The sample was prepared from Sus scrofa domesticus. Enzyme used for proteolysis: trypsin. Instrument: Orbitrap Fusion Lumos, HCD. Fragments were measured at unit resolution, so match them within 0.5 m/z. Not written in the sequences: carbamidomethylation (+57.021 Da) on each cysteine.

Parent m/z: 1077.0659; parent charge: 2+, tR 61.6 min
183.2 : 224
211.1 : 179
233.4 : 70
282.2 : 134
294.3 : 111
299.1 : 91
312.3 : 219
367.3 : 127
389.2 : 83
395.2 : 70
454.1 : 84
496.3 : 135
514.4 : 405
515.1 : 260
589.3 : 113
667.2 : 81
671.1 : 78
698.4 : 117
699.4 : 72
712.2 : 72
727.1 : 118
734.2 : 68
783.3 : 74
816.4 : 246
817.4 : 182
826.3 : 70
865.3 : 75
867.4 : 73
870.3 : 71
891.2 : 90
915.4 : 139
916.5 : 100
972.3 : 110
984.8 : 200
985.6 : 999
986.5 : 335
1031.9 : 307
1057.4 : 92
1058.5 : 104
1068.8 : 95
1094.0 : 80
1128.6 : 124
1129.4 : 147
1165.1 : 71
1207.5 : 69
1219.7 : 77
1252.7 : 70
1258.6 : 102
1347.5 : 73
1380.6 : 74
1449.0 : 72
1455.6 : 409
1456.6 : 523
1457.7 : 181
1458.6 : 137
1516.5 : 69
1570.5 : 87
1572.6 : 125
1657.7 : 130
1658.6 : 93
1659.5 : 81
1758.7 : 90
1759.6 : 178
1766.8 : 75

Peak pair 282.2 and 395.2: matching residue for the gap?
The match is leucine or isoleucine (L/I): gap 113.0, residue mass 113.1.

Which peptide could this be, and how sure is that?
  LAPITSDPTEAAAVGAVEASFK(+8.01) (99%)

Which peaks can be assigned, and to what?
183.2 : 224 ?
211.1 : 179 ?
233.4 : 70 ?
282.2 : 134 b3
294.3 : 111 ?
299.1 : 91 ?
312.3 : 219 ?
367.3 : 127 a4
389.2 : 83 y3
395.2 : 70 b4
454.1 : 84 ?
496.3 : 135 b5
514.4 : 405 ?
515.1 : 260 ?
589.3 : 113 y5
667.2 : 81 ?
671.1 : 78 ?
698.4 : 117 b7
699.4 : 72 ?
712.2 : 72 ?
727.1 : 118 ?
734.2 : 68 ?
783.3 : 74 ?
816.4 : 246 y8
817.4 : 182 ?
826.3 : 70 ?
865.3 : 75 ?
867.4 : 73 ?
870.3 : 71 ?
891.2 : 90 ?
915.4 : 139 y9
916.5 : 100 y9 isotope
972.3 : 110 ?
984.8 : 200 ?
985.6 : 999 ?
986.5 : 335 ?
1031.9 : 307 ?
1057.4 : 92 y11
1058.5 : 104 ?
1068.8 : 95 p-NH3++
1094.0 : 80 ?
1128.6 : 124 y12
1129.4 : 147 ?
1165.1 : 71 ?
1207.5 : 69 ?
1219.7 : 77 ?
1252.7 : 70 ?
1258.6 : 102 ?
1347.5 : 73 ?
1380.6 : 74 ?
1449.0 : 72 ?
1455.6 : 409 y15
1456.6 : 523 ?
1457.7 : 181 ?
1458.6 : 137 ?
1516.5 : 69 ?
1570.5 : 87 ?
1572.6 : 125 ?
1657.7 : 130 y17
1658.6 : 93 y17 isotope
1659.5 : 81 ?
1758.7 : 90 y18
1759.6 : 178 ?
1766.8 : 75 ?

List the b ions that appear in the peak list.
b3, b4, b5 and b7.

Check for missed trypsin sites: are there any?
There are none.

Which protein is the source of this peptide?
Pyruvate kinase (PKM, A0A0B8S031), residues 401 to 422.

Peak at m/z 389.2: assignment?
The signal at m/z 389.2 corresponds to y3, namely the last 3 residues (SFK), charge 1+.